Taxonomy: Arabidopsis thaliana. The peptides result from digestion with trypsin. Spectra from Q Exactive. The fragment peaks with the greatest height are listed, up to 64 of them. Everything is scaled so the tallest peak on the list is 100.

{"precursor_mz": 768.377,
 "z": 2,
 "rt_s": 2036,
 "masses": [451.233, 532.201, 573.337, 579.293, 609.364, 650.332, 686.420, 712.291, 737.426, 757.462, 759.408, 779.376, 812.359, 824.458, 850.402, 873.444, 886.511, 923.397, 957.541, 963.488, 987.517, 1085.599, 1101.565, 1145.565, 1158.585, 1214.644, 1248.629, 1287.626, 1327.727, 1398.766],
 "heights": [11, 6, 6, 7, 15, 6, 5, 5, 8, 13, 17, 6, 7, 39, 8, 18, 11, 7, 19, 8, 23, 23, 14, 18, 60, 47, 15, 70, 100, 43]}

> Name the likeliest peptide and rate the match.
{"TFEGNYSQYVISK": "confident"}

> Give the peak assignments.
532.201,b5-17
609.364,y5
712.291,b6
737.426,y6
824.458,y7
987.517,y8
1101.565,y9
1158.585,y10
1287.626,y11